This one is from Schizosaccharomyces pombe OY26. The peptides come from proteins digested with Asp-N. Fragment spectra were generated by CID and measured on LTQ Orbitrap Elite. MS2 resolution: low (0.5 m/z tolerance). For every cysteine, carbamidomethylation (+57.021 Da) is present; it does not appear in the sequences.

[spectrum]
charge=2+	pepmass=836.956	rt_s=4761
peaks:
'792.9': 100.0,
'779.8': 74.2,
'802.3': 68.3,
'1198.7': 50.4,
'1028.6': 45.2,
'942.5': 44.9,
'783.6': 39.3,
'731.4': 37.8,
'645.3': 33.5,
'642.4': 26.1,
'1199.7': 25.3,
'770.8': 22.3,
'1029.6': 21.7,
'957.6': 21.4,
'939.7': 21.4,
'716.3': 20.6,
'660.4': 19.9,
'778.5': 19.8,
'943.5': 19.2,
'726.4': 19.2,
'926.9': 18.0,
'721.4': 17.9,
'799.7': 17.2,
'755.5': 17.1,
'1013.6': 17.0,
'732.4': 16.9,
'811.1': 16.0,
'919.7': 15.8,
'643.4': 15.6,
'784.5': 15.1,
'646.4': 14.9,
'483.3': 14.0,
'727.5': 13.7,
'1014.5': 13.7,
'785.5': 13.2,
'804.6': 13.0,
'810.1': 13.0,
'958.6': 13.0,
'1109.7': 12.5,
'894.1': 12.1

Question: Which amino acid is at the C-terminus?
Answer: A = alanine.

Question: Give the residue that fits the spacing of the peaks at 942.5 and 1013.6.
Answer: Here the gap is 71.1, a match for alanine (A) with its residue mass of 71.0.

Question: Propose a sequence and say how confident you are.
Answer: DCAKGIALLATNGGKIA 99%

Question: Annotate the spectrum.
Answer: [(642.4, "y(7)-H2O"), (645.3, "b(6)"), (646.4, "b(6) M+1"), (660.4, "y(7)"), (716.3, "b(7)"), (731.4, "y(8)"), (732.4, "y(8) M+1"), (779.8, "y(16) 2+"), (942.5, "b(9)"), (943.5, "b(9) M+1"), (957.6, "y(10)"), (958.6, "y(10) M+1"), (1013.6, "b(10)"), (1014.5, "b(10) M+1"), (1028.6, "y(11)"), (1029.6, "y(11) M+1"), (1198.7, "y(13)"), (1199.7, "y(13) M+1")]

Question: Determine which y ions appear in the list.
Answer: y7, y8, y10, y11, y13 and y16.